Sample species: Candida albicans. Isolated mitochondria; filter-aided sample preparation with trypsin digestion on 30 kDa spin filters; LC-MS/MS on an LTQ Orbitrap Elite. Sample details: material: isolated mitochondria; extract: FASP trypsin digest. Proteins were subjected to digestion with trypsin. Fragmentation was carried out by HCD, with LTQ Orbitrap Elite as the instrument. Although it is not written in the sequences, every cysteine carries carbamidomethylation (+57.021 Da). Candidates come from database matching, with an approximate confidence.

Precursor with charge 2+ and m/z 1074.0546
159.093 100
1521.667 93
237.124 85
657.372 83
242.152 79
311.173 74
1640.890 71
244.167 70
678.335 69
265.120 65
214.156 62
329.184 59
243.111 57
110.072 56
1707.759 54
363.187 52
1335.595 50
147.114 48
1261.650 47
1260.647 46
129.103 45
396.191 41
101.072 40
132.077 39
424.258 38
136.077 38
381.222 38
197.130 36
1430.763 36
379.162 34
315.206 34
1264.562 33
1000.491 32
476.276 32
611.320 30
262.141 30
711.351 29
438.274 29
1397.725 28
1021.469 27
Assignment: TYNQPLGLFINNEYVHPK
How sure: 0.99
Mods: none; Calculated monoisotopic mass: 2146.0847 Da; Precursor mass error: +4.6 ppm; Backbone bonds with an ion: 8 of 17; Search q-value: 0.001; Protein: Aldehyde dehydrogenase (NAD(P)(+)) (ALD5, A0A1D8PGT5); Position in protein: 19-36; Precursor neutral mass: 2146.095 Da; Cleavage: one end was not made by the enzyme
Identified fragments: 237.12 [a2], 1640.89 [y14], 244.17 [y2], 265.12 [b2], 110.07 [imm(H)], 147.11 [y1], 1261.65 [y10 isotope], 1260.65 [y10], 129.10 [y1-H2O], 101.07 [imm(Q)], 136.08 [imm(Y)], 1430.76 [y12], 379.16 [b3], 1000.49 [y8]